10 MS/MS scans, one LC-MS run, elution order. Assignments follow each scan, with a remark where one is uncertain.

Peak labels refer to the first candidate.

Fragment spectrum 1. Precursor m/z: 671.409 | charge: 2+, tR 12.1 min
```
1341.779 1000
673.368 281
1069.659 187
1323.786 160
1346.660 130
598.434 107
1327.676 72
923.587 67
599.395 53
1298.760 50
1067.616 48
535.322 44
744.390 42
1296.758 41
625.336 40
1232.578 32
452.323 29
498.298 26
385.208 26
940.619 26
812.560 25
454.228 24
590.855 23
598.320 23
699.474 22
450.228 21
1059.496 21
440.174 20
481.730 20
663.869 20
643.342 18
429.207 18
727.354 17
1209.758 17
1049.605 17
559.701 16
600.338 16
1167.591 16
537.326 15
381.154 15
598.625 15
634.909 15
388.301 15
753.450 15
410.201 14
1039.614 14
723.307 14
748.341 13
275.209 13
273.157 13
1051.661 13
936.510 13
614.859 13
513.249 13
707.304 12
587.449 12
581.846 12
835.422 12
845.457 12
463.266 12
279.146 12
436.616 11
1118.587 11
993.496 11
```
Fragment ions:
275.21,y2 +KK
598.43,y5 +PLI
699.47,y6 +T
812.56,y7 +L
940.62,y8 +Q
1069.66,y9 +E
273.16,b2 +SK(cam)
643.34,b5 +EQL
744.39,b6 +T
1067.62,b9 +PLI
923.59,y8-NH3
1051.66,y9-H2O
625.34,b5-H2O
727.35,b6-NH3
936.51,b8-H2O
1049.61,b9-H2O
1039.61,a9
452.32,int PLIK
Matches:
1) SK(cam)EQLTPLIKK: less likely, 35%
2) (cam)-SKEQLTPLIKK: less likely, 35%
3) something unlisted: less likely, 30%
Localization is not certain.

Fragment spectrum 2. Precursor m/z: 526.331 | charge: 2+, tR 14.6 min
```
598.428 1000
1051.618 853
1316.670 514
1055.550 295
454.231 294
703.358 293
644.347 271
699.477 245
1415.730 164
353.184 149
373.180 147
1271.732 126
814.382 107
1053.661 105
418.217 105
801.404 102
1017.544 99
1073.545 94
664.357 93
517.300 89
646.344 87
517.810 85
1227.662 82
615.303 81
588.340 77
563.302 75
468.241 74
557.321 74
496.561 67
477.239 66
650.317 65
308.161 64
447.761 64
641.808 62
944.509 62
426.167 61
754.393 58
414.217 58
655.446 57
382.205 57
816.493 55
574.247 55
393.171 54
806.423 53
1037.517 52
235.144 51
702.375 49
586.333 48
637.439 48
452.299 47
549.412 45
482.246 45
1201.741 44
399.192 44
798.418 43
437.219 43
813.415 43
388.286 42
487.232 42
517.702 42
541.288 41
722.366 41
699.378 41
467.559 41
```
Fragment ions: no assignments
Matches: unassigned

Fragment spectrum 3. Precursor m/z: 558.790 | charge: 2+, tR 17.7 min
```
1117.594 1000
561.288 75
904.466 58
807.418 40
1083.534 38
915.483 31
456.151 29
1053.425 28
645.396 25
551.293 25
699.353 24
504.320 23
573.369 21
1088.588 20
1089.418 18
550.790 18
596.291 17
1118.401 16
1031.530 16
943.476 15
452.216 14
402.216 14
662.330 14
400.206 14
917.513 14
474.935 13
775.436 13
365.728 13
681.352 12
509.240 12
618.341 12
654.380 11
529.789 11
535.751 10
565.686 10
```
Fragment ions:
573.37,y5
775.44,y7 +MA
456.15,b5-NH3
Matches:
1) S(-h2o)ASNMAIVDVK: less likely, 25%
2) SAS(-h2o)NMAIVDVK: less likely, 15%
3) something unlisted: about even, 60%
Localization is not certain.

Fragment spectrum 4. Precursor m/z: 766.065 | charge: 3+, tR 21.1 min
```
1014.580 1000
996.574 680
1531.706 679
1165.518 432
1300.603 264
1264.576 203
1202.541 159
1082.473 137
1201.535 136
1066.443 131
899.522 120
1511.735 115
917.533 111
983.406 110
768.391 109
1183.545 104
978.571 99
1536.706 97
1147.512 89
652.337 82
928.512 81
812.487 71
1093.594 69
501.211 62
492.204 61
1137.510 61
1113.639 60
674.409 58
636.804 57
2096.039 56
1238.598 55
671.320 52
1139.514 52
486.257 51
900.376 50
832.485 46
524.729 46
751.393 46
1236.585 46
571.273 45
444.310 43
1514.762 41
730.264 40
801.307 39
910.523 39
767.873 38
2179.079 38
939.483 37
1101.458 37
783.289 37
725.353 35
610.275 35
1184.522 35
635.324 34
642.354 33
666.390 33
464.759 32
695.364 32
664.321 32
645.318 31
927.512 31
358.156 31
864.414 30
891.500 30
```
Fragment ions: no assignments
Matches: unidentified

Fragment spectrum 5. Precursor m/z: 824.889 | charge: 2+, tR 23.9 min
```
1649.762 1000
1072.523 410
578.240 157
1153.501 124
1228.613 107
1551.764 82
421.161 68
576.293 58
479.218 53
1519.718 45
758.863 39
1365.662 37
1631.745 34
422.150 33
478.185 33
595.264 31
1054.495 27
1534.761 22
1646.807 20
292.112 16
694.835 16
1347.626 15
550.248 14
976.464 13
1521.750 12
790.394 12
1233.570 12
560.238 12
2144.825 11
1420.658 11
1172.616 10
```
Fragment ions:
576.29,y6
790.39,y8 +VD
1072.52,y11 +PGQ
1228.61,y13 +GV
1365.66,y14 +H
1551.76,y15 +W
421.16,b3 +D(-h2o)WH
478.19,b4 +G
1054.50,y11-H2O
Matches:
1) D(-h2o)WHGVPGQVDAAMAGR: about even, 40%
2) something unlisted: about even, 60%

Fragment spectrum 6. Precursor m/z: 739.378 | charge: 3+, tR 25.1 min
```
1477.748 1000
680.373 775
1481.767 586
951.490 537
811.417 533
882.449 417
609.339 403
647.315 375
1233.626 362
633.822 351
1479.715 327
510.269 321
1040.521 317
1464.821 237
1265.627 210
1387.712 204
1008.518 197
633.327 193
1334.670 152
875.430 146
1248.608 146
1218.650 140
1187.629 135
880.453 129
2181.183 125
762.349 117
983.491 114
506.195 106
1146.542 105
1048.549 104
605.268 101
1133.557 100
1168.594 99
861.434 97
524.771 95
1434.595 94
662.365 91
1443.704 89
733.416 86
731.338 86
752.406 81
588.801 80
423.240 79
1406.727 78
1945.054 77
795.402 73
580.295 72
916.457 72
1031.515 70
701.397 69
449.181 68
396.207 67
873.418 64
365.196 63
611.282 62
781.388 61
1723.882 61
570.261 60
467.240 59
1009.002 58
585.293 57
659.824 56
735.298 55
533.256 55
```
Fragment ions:
423.24,y3 +TFR
510.27,y4 +S
609.34,y5 +V
680.37,y6 +A
811.42,y7 +M
882.45,y8 +A
983.49,y9 +T
1040.52,y10 +G
1168.59,y11 +Q
1265.63,y12 +P
633.33,y12^2+
1008.52,y19^2+
781.39,b7
880.45,b8 +V
951.49,b9 +A
1048.55,b10 +P
524.77,b10^2+
588.80,b11^2+ +Q
1233.63,b12 +G
1334.67,b13 +T
662.37,y6-H2O
1248.61,y12-NH3
659.82,y13-H2O^2+
467.24,b9-H2O^2+
580.30,b11-NH3^2+
1387.71,b14-H2O
795.40,b16-H2O^2+
365.20,int H(cam)VA
Matches:
1) AEATTLH(cam)VAPQGTAMAVSTFR: more likely than not, 65%
2) something unlisted: less likely, 35%

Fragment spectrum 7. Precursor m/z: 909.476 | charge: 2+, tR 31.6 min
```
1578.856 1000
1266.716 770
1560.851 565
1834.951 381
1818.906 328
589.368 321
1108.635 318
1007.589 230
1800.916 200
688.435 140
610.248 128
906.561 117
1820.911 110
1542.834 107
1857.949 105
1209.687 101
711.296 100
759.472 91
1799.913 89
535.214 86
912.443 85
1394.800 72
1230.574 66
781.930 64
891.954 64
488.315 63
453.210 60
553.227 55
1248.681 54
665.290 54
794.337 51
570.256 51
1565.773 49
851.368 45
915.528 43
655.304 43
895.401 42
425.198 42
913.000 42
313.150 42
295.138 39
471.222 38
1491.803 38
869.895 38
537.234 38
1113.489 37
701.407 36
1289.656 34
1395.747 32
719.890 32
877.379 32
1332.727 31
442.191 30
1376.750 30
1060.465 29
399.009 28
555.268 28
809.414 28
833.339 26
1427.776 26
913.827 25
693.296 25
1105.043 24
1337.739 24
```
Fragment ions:
488.32,y4
589.37,y5 +T
688.44,y6 +V
759.47,y7 +A
1007.59,y9 +TF
1108.64,y10 +T
1248.68,y12 +GT(-h2o)
1376.75,y13 +Q
1560.85,y15 +PS
442.19,b4
570.26,b5 +Q
1542.83,y15-H2O
553.23,b5-NH3
610.25,b6-NH3
794.34,b8-NH3
1113.49,b11-NH3
295.14,int PSQ-H2O
313.15,int PSQ
453.21,int PSQGT(-h2o)
Matches:
1) QEPSQGT(-h2o)TTFAVTSILR: about even, 50%
2) QEPS(-h2o)QGTTTFAVTSILR: less likely, 15%
3) QE(-h2o)PSQGTTTFAVTSILR: less likely, 10%
4) something unlisted: less likely, 25%
Localization is not certain.

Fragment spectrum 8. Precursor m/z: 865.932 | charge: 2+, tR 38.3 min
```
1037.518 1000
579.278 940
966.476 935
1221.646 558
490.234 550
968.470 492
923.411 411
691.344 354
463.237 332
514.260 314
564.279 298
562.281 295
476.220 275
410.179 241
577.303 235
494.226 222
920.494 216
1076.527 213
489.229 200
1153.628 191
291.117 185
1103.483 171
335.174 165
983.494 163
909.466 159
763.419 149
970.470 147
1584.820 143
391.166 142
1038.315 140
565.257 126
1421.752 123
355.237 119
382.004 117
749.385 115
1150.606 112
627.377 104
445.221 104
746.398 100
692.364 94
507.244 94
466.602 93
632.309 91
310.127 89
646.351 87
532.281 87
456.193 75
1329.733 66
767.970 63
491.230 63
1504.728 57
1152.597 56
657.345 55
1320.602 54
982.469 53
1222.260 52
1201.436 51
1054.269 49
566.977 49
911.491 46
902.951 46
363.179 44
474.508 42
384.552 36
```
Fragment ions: no assignments
Matches: none found

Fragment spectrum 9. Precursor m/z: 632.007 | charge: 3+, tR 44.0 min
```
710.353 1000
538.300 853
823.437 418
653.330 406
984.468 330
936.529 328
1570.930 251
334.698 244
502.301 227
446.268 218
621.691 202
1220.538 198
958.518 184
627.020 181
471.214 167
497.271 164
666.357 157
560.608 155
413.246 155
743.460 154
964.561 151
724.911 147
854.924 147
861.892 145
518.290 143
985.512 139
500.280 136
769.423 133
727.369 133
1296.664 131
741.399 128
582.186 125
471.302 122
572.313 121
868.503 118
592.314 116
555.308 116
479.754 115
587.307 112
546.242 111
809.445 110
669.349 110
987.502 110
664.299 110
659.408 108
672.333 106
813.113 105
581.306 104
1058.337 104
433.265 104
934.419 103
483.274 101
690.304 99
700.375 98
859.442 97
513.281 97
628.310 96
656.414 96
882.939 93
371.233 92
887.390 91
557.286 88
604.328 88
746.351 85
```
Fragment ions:
538.30,y4
653.33,y5 +D
710.35,y6 +G
823.44,y7 +L
936.53,y8 +I
518.29,y9^2+ +V
604.33,y11^2+ +DG
724.91,y14^2+ +GAL
859.44,b9
958.52,b10 +V
557.29,b6-NH3
Matches:
1) AFLNGALDGVILGDYLSR: highly likely, 90%
Monoisotopic mass: 1892.9996 Da
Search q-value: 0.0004
Protein: N-acetylmuramoyl-L-alanine amidase (PGLYRP2, Q96PD5)
Location: 271-288
Species: Homo sapiens
Peptide ends: one end was not made by the enzyme

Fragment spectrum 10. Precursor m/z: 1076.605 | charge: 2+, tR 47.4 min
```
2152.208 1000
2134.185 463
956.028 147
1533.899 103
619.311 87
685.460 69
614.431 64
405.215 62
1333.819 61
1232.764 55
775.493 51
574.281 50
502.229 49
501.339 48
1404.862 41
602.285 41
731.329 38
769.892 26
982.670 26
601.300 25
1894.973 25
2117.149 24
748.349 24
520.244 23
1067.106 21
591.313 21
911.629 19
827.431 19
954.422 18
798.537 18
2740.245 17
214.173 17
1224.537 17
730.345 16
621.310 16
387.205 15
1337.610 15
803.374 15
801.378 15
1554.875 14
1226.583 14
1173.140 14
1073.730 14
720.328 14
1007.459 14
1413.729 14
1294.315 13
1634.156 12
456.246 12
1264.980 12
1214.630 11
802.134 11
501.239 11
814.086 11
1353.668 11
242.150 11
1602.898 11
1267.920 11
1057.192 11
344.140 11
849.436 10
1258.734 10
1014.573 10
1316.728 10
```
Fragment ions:
501.34,y4
614.43,y5 +L
685.46,y6 +A
798.54,y7 +L
911.63,y8 +L
982.67,y9 +A
1232.76,y11 +SY
1333.82,y12 +T
1404.86,y13 +A
1533.90,y14 +E
956.03,y17^2+ +YN(deam)V
242.15,b2 +QL
405.22,b3 +Y
520.24,b4 +N(deam)
619.31,b5 +V
748.35,b6 +E
1007.46,b9 +ATS
387.21,b3-H2O
502.23,b4-H2O
601.30,b5-H2O
602.29,b5-NH3
730.35,b6-H2O
731.33,b6-NH3
801.38,b7-H2O
1224.54,b11-NH3
1337.61,b12-NH3
591.31,a5
2152.21,p
Matches:
1) QLYN(deam)VEATSYALLALLQLK: almost certain, 98%
Monoisotopic mass: 2151.1827 Da
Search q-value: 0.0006
Protein: Complement C3 (C3, P01024)
Location: 1226-1244
Species: Homo sapiens

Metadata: Organism of origin: Homo sapiens. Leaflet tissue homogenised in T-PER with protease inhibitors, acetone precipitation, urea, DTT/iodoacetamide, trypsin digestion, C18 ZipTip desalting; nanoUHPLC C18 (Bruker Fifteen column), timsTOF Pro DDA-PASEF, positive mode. Cleavage enzyme: trypsin.